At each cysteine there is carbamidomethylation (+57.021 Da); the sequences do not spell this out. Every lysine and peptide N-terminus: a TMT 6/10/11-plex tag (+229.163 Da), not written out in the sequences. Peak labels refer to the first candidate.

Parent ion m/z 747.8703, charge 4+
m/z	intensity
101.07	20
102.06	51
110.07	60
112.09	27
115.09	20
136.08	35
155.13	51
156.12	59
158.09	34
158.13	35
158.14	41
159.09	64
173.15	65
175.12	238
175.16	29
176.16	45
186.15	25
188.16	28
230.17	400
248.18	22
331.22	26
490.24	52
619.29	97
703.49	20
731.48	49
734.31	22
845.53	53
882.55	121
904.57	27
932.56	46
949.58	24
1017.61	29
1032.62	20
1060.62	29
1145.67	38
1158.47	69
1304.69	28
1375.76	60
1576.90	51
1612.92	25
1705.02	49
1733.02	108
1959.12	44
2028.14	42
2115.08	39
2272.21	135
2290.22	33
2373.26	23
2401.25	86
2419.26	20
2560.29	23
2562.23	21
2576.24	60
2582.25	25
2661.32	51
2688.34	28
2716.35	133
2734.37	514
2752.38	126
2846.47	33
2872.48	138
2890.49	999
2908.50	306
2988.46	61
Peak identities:
mz,ion
175.12,y1+ +R
490.24,y3+ +WE
619.29,y4+ +E
734.31,y5+ +D
331.22,b1+ +T
1017.61,b6+
1145.67,b7+ +Q
1375.76,b9+ +TE
1733.02,b10+ +K
1959.12,b12+ +PE
158.09,y1-NH3+
1158.47,y9-H3PO4+
2560.29,y18-H3PO4+
2028.14,b13-H3PO4+
2272.21,b15-H3PO4+
2401.25,b16-H3PO4+
2716.35,b18-H3PO4+
1705.02,a10+
2988.46,precursor+
101.07,Q immonium
102.06,E immonium
112.09,R-NH3 immonium
159.09,W immonium
230.17,cleaved tag
Proposed peptides:
1. TGGSKQQTEKPES[+79.9663]EDEWER (99%)
Mods: phosphorylation on S13
Chemical formula: C115[13C]12H202N30[15N]3O47P
Precursor error: +1.3 ppm
Intensity explained: 36%
Bond coverage: 10 of 18
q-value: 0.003
Protein: Pre-mRNA-splicing factor ATP-dependent RNA helicase DHX16 (DHX16, O60231)
Residues: 148-166
Measured neutral mass: 2987.452 Da

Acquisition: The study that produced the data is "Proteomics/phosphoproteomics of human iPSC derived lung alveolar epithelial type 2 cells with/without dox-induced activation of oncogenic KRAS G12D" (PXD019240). Species sampled: Homo sapiens. Experimental condition: strain: iPSC line with NKX2-1 GFP and SFTPC tdTomato reporters; material: iPSC-derived alveolar epithelial type 2 cells; genotype: doxycycline-inducible KRAS G12D in AAVS1; extract: phosphopeptide enrichment; tmt mix: doxycycline vs vehicle. The protease here was trypsin. Spectra were acquired on Q Exactive HF-X. These are deconvoluted peaks, so an ion of higher charge, the precursor included, can appear at its 1+ m/z.